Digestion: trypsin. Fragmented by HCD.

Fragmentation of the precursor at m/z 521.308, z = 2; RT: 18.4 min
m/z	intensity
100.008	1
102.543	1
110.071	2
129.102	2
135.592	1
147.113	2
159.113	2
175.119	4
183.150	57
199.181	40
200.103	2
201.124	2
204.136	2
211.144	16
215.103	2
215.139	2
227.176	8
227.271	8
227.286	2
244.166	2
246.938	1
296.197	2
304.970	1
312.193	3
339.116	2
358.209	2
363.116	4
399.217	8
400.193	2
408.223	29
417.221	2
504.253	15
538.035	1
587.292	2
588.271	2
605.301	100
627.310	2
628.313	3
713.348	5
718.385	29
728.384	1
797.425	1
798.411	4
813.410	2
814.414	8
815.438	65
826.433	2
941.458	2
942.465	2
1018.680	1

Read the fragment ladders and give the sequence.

Neutral precursor mass: 1040.601 Da, from m/z 521.308 at charge 2+.

y-ion ladder, read starting at the C-terminus, from H2O plus a proton (19.018):
y1 175.119: +156.101 = R
y3 417.221: +242.102 = possibly N + Q (order not shown)
y4 504.253: +87.032 = S
y5 605.301: +101.048 = T
y6 718.385: +113.084 = L/I
y7 815.438: +97.053 = P
The gap from the last y ion to the whole peptide (MH+) is 226.17, which corresponds to a mass that would fit L/I + L/I

So far the sequence reads [226.17 Da]PLTS[242.102 Da]R, with masses in place of the unread parts. Leu and Ile weigh the same, so both are written L.

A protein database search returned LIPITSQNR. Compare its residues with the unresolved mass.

226.17 Da is LI, whose residues add up to 226.168.
242.102 Da is QN, whose residues add up to 242.102.
Its calculated mass is 1040.598 Da, and the precursor gives 1040.601.

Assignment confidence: firm
What each peak is:
mz,ion
605.301,y(5)
815.438,y(7)
183.150,internal IP-CO
199.181,a(2)
718.385,y(6)
408.223,y(7)(2+)
211.144,internal IP
504.253,y(4)
399.217,y(7)-H2O(2+)
227.176,b(2)
798.411,y(7)-NH3
175.119,y(1)
312.193,internal PIT
417.221,y(3)
587.292,y(5)-H2O
588.271,y(5)-NH3
400.193,y(3)-NH3
215.139,internal IT
797.425,y(7)-H2O